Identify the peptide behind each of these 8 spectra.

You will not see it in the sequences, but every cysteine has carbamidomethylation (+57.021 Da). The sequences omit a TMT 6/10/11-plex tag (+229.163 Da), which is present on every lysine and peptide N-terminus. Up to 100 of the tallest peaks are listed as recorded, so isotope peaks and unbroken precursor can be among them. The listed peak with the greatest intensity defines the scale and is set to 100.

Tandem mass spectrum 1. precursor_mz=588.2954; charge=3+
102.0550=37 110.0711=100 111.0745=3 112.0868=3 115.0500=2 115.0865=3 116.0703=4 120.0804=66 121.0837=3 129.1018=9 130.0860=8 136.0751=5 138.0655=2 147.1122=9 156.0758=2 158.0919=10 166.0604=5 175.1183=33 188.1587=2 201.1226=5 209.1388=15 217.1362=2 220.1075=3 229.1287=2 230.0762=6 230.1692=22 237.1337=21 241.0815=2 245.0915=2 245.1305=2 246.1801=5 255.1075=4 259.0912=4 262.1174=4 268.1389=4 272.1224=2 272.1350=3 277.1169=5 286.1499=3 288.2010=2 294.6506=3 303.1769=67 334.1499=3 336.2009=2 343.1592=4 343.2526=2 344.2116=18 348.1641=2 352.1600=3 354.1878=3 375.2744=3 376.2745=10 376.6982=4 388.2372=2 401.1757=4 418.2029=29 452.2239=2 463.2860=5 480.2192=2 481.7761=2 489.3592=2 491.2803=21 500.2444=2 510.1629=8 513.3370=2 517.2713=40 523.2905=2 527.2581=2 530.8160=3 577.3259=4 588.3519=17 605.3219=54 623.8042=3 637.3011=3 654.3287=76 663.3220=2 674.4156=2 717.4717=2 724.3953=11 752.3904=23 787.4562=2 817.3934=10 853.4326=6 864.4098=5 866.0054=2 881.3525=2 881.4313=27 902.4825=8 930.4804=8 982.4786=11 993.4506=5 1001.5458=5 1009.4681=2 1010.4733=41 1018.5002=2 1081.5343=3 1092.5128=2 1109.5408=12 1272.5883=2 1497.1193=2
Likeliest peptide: NFNFEEVHVDGAR
Match probability: 99%
Modifications: only the fixed ones | Residues the ladder does not order: G11-A12
Fragment ions: {"110.0711": "imm(H)", "654.3287": "y6", "303.1769": "y3", "120.0804": "imm(F)", "605.3219": "b3", "1010.4733": "b6", "517.2713": "y5", "102.0550": "imm(E)", "175.1183": "y1", "418.2029": "y4", "881.4313": "b5", "752.3904": "b4", "230.1692": "whole tag", "491.2803": "b2", "237.1337": "internal VH", "344.2116": "b1", "209.1388": "internal VH-CO", "1109.5408": "b7", "982.4786": "a6", "724.3953": "a4", "158.0919": "y1-NH3", "853.4326": "a5", "277.1169": "internal FE", "864.4098": "b5-NH3", "993.4506": "b6-NH3", "463.2860": "a2", "259.0912": "internal EE", "262.1174": "internal FN", "401.1757": "y4-NH3", "343.1592": "internal VDGA", "577.3259": "a3", "112.0868": "imm(R-NH3)", "352.1600": "internal HVD", "121.0837": "imm(F) iso1", "286.1499": "y3-NH3", "111.0745": "imm(H) iso1", "637.3011": "y6-NH3", "623.8042": "b8^2", "500.2444": "y5-NH3", "229.1287": "y2-NH3", "1272.5883": "y11", "241.0815": "internal EE-H2O", "336.2009": "internal VHV", "1092.5128": "b7-NH3", "272.1224": "internal VDG"}

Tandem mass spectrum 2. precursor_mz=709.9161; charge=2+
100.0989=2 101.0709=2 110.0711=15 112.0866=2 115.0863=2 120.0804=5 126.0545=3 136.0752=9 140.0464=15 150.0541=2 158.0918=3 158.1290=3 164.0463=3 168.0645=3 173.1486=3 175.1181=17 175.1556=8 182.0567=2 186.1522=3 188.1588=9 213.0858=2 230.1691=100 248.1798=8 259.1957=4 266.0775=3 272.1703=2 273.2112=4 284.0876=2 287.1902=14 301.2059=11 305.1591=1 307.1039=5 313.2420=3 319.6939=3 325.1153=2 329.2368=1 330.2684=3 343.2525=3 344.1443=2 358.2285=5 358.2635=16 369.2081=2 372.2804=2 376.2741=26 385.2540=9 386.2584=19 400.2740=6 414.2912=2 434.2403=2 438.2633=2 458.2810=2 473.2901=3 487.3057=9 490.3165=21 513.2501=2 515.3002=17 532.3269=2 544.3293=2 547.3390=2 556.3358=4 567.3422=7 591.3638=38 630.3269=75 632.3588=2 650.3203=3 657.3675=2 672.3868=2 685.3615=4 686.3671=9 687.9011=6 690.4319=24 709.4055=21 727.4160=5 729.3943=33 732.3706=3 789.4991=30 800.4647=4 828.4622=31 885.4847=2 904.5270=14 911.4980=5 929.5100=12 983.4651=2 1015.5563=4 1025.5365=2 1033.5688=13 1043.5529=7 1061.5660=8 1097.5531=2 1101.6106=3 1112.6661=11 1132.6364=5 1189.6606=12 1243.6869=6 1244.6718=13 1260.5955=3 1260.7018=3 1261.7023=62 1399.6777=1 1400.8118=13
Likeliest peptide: GVEDVVTNK
Match probability: 99%
Modifications: only the fixed ones | Residues the ladder does not order: none
Fragment ions: {"230.1691": "whole tag", "630.3269": "b4", "591.3638": "y3", "729.3943": "b5", "828.4622": "b6", "789.4991": "y5", "376.2741": "y1", "690.4319": "y4", "490.3165": "y2", "386.2584": "b2", "515.3002": "b3", "358.2635": "a2", "904.5270": "y6", "287.1902": "b1", "1033.5688": "y7", "929.5100": "b7", "487.3057": "a3", "1043.5529": "b8", "911.4980": "b7-H2O", "1132.6364": "y8", "800.4647": "a6", "1015.5563": "y7-H2O", "259.1957": "a1", "473.2901": "y2-NH3", "1025.5365": "b8-H2O", "344.1443": "internal VED"}

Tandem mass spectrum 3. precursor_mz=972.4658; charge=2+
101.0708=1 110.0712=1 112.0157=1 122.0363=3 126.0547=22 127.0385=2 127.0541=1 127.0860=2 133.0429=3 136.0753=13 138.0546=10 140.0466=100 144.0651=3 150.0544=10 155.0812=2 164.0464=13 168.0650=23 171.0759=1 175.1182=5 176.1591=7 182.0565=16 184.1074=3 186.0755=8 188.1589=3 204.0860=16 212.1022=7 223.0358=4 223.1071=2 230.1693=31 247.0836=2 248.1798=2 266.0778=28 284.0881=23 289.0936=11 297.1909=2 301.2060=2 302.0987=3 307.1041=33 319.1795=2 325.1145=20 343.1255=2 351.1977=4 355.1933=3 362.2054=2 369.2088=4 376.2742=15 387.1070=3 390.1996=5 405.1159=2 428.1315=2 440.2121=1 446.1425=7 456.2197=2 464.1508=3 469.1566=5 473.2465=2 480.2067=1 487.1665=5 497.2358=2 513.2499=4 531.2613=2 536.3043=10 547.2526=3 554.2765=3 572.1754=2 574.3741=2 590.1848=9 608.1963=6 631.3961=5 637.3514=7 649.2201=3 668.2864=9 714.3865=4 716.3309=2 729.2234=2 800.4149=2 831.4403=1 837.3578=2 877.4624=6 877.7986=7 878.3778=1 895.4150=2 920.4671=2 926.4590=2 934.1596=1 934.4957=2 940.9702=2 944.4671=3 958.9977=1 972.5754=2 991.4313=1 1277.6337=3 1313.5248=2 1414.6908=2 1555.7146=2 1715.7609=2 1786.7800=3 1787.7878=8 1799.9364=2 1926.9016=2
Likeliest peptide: CYDINECEGPTK
Match probability: 90%
Modifications: only the fixed ones | Residues the ladder does not order: Y2-D3, I4-N5, C7-E8, P10-T11
Fragment ions: {"230.1693": "whole tag", "376.2742": "y1", "136.0753": "imm(Y)", "668.2864": "b3", "390.1996": "b1", "631.3961": "y4", "133.0429": "imm(C(cam))", "895.4150": "b5", "362.2054": "a1", "920.4671": "y6", "574.3741": "y3", "1313.5248": "b8"}

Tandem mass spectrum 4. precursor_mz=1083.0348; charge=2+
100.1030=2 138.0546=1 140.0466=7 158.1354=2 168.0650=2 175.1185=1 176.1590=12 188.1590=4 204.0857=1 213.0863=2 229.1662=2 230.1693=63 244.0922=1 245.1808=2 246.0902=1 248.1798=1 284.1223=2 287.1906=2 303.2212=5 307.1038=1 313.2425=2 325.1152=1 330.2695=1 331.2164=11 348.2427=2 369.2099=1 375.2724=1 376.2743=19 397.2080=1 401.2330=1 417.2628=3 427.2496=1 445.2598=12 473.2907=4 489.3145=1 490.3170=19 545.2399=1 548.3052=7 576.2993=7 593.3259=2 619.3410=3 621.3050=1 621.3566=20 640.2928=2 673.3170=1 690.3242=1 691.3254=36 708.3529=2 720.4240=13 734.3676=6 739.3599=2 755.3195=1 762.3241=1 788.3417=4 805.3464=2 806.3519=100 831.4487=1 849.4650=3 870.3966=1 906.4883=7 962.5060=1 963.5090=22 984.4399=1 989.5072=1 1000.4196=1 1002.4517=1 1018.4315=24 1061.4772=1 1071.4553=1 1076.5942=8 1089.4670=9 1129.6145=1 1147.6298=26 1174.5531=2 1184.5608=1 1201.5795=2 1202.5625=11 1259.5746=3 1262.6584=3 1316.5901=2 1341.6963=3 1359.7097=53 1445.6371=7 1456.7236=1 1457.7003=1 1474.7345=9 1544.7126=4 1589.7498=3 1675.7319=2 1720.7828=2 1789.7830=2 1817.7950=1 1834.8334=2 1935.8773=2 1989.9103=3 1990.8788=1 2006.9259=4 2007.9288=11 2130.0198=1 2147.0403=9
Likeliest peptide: TNMDDPDALGGEVMNK
Match probability: 99%
Modifications: only the fixed ones | Residues the ladder does not order: none
Fragment ions: {"806.3519": "b5", "230.1693": "whole tag", "1359.7097": "y11", "691.3254": "b4", "1147.6298": "y9", "1018.4315": "b7", "963.5090": "y7", "621.3566": "y3", "376.2743": "y1", "490.3170": "y2", "720.4240": "y4", "445.2598": "b2", "331.2164": "b1", "1474.7345": "y12", "1089.4670": "b8", "1076.5942": "y8", "576.2993": "b3", "906.4883": "y6", "1445.6371": "b12", "548.3052": "a3", "303.2212": "a1", "1544.7126": "b13", "788.3417": "b5-H2O", "473.2907": "y2-NH3", "1262.6584": "y10", "1589.7498": "y13", "1259.5746": "b10", "849.4650": "y5", "1341.6963": "y11-H2O", "417.2628": "a2", "284.1223": "internal PDA", "213.0863": "internal DP", "1834.8334": "y15", "1789.7830": "b15", "1316.5901": "b11", "1675.7319": "b14", "427.2496": "b2-H2O", "397.2080": "internal PDAL", "1000.4196": "b7-H2O", "1456.7236": "y12-H2O", "1071.4553": "b8-H2O", "673.3170": "b4-H2O", "244.0922": "internal GGE", "1129.6145": "y9-H2O", "831.4487": "y5-H2O", "1061.4772": "a8", "246.0902": "internal NM", "1457.7003": "y12-NH3"}

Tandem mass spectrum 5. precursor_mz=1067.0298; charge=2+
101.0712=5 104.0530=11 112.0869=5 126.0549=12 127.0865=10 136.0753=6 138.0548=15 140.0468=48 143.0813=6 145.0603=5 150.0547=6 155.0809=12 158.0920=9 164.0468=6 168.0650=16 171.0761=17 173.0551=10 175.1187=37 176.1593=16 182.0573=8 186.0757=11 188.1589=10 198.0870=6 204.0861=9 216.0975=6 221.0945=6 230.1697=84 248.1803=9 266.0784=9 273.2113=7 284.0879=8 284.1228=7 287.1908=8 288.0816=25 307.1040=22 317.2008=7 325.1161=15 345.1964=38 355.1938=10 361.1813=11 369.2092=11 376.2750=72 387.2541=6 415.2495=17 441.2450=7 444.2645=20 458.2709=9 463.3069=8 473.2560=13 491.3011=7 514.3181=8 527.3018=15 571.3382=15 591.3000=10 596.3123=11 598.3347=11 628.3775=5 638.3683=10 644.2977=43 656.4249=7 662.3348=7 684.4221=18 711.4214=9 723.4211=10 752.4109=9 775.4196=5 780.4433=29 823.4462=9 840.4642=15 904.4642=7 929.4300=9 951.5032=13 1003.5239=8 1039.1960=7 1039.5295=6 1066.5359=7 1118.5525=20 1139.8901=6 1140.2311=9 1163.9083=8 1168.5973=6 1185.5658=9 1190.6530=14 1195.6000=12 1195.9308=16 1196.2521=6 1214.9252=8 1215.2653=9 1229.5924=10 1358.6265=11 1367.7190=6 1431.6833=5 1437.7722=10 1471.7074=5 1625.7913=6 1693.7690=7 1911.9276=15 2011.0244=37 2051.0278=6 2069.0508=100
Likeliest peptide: DVM[Oxidation]ALEYDQANFDK
Match probability: 99%
Modifications: oxidation on M3 | Residues the ladder does not order: Y7-D8
Fragment ions: {"230.1697": "whole tag", "376.2750": "y1", "345.1964": "b1", "1118.5525": "b8-CH4SO", "444.2645": "b2", "840.4642": "b6-CH4SO", "527.3018": "b3-CH4SO", "951.5032": "y6", "104.0530": "imm(M)", "598.3347": "b4-CH4SO", "1358.6265": "y9", "638.3683": "y3", "591.3000": "b3", "1229.5924": "y8", "823.4462": "y5", "711.4214": "b5-CH4SO", "752.4109": "y4", "1003.5239": "b7-CH4SO", "904.4642": "b6", "317.2008": "a1", "491.3011": "y2", "662.3348": "b4", "1625.7913": "y12-CH4SO", "136.0753": "imm(Y)", "1471.7074": "y10", "101.0712": "imm(Q)", "1431.6833": "b11-CH4SO", "775.4196": "b5"}

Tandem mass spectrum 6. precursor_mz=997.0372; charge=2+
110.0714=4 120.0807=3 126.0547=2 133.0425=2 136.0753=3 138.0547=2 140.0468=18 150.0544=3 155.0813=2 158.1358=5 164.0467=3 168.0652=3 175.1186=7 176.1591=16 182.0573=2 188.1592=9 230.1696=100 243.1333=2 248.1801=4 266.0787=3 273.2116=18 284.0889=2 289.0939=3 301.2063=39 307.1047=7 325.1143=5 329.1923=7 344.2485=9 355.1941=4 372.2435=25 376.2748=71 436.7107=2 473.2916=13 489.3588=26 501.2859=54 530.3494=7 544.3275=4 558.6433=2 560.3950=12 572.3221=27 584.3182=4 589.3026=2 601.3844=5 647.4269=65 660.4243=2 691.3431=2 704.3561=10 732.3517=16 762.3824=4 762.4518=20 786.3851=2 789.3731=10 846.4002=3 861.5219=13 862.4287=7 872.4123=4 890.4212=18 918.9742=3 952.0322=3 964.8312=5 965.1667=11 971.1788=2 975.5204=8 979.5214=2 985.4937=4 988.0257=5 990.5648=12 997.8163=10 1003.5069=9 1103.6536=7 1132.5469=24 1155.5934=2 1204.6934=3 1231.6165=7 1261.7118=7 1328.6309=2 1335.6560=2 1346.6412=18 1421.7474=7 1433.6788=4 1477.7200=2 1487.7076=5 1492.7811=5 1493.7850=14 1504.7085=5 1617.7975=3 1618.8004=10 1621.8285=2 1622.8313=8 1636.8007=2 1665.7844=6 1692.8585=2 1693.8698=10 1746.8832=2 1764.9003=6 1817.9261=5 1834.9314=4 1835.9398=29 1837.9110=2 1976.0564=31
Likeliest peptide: AAEACGTLEVDSALK
Match probability: 99%
Modifications: only the fixed ones | Residues the ladder does not order: none
Fragment ions: {"230.1696": "whole tag", "376.2748": "y1", "647.4269": "y4", "501.2859": "b3", "301.2063": "b1", "572.3221": "b4", "489.3588": "y2", "372.2435": "b2", "1132.5469": "b9", "762.4518": "y5", "1346.6412": "b11", "890.4212": "b7", "273.2116": "a1", "732.3517": "b5", "473.2916": "a3", "861.5219": "y6", "560.3950": "y3", "990.5648": "y7", "704.3561": "a5", "789.3731": "b6", "1003.5069": "b8", "344.2485": "a2", "1103.6536": "y8", "1421.7474": "y11", "862.4287": "a7", "1261.7118": "y10", "1231.6165": "b10", "1492.7811": "y12", "1504.7085": "b13", "988.0257": "p-H2O^2", "985.4937": "b8-H2O", "1433.6788": "b12", "872.4123": "b7-H2O", "544.3275": "a4", "1617.7975": "b14", "1204.6934": "y9", "289.0939": "internal ACG", "243.1333": "internal LE", "1328.6309": "b11-H2O", "1692.8585": "y14", "133.0425": "imm(C(cam))", "1621.8285": "y13"}

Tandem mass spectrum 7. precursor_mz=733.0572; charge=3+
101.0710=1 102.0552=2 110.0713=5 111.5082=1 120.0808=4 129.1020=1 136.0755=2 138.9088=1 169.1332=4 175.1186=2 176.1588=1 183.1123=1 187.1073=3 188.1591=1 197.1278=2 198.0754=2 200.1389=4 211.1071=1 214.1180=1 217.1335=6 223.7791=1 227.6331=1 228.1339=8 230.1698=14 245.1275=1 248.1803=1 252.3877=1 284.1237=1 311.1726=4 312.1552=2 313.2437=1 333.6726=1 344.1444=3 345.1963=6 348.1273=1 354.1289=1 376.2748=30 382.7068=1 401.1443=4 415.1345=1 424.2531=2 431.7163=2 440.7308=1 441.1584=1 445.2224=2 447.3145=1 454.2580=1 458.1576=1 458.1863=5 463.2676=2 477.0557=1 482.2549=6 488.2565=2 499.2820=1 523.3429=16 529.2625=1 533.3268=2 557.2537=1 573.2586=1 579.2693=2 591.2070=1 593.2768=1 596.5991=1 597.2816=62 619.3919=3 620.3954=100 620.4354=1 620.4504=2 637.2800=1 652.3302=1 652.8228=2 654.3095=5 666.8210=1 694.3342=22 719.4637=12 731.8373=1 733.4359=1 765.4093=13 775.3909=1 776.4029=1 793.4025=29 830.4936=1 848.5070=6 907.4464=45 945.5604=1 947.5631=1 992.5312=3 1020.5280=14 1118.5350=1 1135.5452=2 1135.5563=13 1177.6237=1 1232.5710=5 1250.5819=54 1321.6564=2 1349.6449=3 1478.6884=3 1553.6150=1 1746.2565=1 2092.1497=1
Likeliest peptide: DHDPVNLDDVEVPFK
Match probability: 99%
Modifications: only the fixed ones | Residues the ladder does not order: none
Fragment ions: {"620.3954": "y3", "597.2816": "b3", "1250.5819": "b9", "907.4464": "b6", "376.2748": "y1", "793.4025": "b5", "694.3342": "b4", "523.3429": "y2", "1020.5280": "b7", "230.1698": "whole tag", "765.4093": "a5", "1135.5563": "b8", "719.4637": "y4", "228.1339": "internal NL", "482.2549": "b2", "345.1963": "b1", "217.1335": "internal PF-CO", "848.5070": "y5", "654.3095": "internal PVNLDD", "110.0713": "imm(H)", "1232.5710": "b9-H2O", "458.1863": "internal NLDD", "169.1332": "internal PV-CO", "120.0808": "imm(F)", "200.1389": "internal NL-CO", "311.1726": "internal PVN", "344.1444": "internal LDD", "992.5312": "a7", "1478.6884": "b11", "1349.6449": "b10", "579.2693": "b3-H2O", "1321.6564": "a10", "424.2531": "internal PVNL", "102.0552": "imm(E)", "445.2224": "b6-H2O^2", "197.1278": "internal PV", "312.1552": "internal DPV", "1118.5350": "b8-NH3", "1177.6237": "y8", "454.2580": "a2", "775.3909": "b5-H2O", "830.4936": "y5-H2O", "666.8210": "b10-NH3^2", "214.1180": "internal VN", "245.1275": "internal PF"}

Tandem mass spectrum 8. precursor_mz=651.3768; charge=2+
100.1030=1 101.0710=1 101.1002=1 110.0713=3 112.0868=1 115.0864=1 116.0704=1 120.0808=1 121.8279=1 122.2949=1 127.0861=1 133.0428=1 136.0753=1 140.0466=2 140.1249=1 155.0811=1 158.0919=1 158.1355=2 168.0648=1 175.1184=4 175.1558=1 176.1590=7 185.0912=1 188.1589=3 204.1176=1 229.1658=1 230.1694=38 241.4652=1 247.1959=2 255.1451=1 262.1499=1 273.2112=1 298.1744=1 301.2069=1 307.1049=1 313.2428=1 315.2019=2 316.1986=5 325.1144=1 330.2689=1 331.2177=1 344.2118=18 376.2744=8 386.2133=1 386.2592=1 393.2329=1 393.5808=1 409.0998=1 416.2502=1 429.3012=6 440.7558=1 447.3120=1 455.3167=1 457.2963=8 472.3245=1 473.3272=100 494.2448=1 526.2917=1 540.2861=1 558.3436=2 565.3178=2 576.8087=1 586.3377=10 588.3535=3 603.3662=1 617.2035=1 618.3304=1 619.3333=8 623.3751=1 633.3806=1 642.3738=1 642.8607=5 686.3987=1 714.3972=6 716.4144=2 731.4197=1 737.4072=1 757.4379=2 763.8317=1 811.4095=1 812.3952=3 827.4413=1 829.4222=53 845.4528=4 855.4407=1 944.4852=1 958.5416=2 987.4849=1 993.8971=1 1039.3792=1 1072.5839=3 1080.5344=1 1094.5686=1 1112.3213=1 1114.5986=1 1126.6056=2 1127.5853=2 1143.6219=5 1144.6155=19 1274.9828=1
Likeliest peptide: NIEQDPK
Match probability: 99%
Modifications: only the fixed ones | Residues the ladder does not order: none
Fragment ions: {"473.3272": "y2", "829.4222": "b5", "230.1694": "whole tag", "344.2118": "b1", "586.3377": "b3", "457.2963": "b2", "376.2744": "y1", "429.3012": "a2", "714.3972": "b4", "642.8607": "p-NH3^2", "845.4528": "y5", "812.3952": "b5-NH3", "588.3535": "y3", "716.4144": "y4", "558.3436": "a3", "958.5416": "y6", "101.0710": "imm(Q)", "827.4413": "y5-H2O", "642.3738": "p-H2O^2", "686.3987": "a4", "811.4095": "b5-H2O", "455.3167": "y2-H2O"}

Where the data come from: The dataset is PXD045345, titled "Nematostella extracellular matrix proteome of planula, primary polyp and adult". The sample under study is from Nematostella vectensis. Proteins were proteolysed with trypsin. Instrument used: Q Exactive.